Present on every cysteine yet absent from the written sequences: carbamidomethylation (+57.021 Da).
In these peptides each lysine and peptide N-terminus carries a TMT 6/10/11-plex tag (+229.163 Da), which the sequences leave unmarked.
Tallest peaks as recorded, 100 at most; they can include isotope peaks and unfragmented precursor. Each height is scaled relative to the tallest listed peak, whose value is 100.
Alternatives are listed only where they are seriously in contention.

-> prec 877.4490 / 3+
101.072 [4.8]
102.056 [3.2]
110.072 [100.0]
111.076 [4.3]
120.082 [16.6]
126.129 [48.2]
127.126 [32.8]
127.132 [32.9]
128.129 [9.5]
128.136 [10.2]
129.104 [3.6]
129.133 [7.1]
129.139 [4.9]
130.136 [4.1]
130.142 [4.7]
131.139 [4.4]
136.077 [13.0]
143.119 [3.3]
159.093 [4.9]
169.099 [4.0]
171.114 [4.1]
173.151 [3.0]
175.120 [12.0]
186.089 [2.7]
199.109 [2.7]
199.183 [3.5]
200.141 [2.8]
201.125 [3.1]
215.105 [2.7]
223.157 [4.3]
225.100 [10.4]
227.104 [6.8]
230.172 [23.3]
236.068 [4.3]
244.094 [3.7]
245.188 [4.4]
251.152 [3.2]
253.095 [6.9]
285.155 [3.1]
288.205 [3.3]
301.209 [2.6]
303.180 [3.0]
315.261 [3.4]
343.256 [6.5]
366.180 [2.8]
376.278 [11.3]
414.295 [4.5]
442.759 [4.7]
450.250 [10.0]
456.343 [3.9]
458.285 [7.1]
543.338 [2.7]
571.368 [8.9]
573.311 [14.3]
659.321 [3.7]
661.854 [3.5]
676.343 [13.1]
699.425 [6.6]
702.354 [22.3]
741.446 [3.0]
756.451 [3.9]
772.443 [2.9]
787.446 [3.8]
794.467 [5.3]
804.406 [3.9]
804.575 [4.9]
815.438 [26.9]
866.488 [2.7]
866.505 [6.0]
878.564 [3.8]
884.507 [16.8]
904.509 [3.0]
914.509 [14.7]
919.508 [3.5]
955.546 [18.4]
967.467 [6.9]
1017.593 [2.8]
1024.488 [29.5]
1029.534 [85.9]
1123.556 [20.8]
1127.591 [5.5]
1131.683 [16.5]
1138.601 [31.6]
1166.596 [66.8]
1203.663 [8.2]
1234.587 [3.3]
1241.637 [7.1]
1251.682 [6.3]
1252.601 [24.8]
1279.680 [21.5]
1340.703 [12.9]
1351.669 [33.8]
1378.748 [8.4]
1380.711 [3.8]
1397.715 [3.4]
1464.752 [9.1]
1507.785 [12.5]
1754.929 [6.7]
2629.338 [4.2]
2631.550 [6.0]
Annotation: {"175.120": "y1 +R", "303.180": "y3 +GA", "450.250": "y4 +F", "676.343": "y6 +PE", "804.406": "y7 +Q", "967.467": "y8 +Y", "1024.488": "y9 +G", "1123.556": "y10 +V", "1252.601": "y11 +E", "1351.669": "y12 +V", "1464.752": "y13 +L", "343.256": "b1 +L", "458.285": "b2 +D", "573.311": "b3 +D", "702.354": "b4 +E", "815.438": "b5 +L", "914.509": "b6 +V", "1029.534": "b7 +D", "1166.596": "b8 +H", "1279.680": "b9 +L", "1378.748": "b10 +V", "1507.785": "b11 +E", "659.321": "y6-NH3", "1234.587": "y11-H2O", "315.261": "a1", "787.446": "a5", "1138.601": "a8", "1251.682": "a9", "199.109": "PE-CO internal", "215.105": "VD internal", "223.157": "HL-CO internal", "225.100": "DH-CO internal", "227.104": "PE internal", "251.152": "HL internal", "253.095": "DH internal", "366.180": "DHL internal", "101.072": "imm. Q", "102.056": "imm. E", "110.072": "imm. H", "120.082": "imm. F", "136.077": "imm. Y", "230.172": "tag ion", "126.129": "tag reporter", "127.126": "tag reporter", "127.132": "tag reporter", "128.129": "tag reporter", "128.136": "tag reporter", "129.133": "tag reporter", "129.139": "tag reporter", "130.136": "tag reporter", "130.142": "tag reporter", "131.139": "tag reporter", "111.076": "imm. H 13C"}
Rank 1: LDDELVDHLVEVGYQPEFGAR
ID confidence: very high
Formula: C115[13C]4H181N28[15N]O38
Explained intensity: 77%
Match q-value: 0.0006
Protein: ATP-dependent Clp protease ATP-binding subunit (clpC2, Q0K1F3)
Precursor neutral mass: 2629.325 Da

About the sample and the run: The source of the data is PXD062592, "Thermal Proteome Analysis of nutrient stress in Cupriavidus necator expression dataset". The sample comes from Cupriavidus necator H16. Cleavage enzyme: trypsin. The mass spectrometer was Q Exactive. Charge deconvolution was applied to those fragments whose charge was readable.